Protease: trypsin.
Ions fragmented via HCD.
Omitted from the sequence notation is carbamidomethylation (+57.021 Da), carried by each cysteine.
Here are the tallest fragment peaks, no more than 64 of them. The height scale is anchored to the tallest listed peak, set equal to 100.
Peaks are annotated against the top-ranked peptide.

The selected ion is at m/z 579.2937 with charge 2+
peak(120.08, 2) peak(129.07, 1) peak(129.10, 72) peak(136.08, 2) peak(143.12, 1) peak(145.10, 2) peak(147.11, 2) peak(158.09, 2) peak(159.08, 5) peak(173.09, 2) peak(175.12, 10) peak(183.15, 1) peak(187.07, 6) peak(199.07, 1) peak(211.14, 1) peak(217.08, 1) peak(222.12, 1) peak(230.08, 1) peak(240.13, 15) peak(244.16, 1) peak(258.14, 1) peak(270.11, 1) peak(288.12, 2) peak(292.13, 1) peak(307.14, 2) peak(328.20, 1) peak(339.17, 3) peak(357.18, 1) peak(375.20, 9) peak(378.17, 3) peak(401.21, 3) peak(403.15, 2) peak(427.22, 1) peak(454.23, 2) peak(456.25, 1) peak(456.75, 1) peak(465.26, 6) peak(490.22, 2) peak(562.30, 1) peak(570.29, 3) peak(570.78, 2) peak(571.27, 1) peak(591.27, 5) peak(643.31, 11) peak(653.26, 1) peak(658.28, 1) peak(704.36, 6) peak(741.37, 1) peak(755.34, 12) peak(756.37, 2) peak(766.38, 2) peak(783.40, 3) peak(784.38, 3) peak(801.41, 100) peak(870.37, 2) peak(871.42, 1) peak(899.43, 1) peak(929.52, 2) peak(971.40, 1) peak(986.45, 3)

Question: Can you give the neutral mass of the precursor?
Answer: Evaluating 2 × (m/z − 1.00728) gives 1156.573 Da.

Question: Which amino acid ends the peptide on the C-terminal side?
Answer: The residue is arginine (R).

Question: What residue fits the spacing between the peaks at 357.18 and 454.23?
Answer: The gap equals 97.05 and corresponds to proline (P), which has a residue mass of 97.05.

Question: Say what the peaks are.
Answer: 158.09 y1-17; 159.08 int(DA-28); 175.12 y1; 183.15 int(PL-28); 187.07 int(DA); 199.07 int(TD-18); 211.14 int(PL); 217.08 int(TD); 240.13 int(EK-18); 258.14 int(EK); 270.11 int(TDA-18); 288.12 int(TDA); 339.17 b3-18; 357.18 b3; 375.20 y3; 401.21 y7^2; 427.22 int(PLTD); 454.23 b4; 456.25 y8-18^2; 456.75 y8-17^2; 465.26 y8^2; 490.22 y4; 570.29 p-18^2; 570.78 p-17^2; 591.27 y5; 704.36 y6; 784.38 y7-17; 801.41 y7

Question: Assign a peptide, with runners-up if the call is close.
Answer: [+42.0106]-GEKPLTDAER [confident, 99%]

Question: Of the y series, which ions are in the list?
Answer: y1, y3, y4, y5, y6, y7 and y8.

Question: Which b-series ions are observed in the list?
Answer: b3 and b4.

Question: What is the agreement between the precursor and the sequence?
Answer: +0.4 ppm, based on a calculated m/z of 579.2935.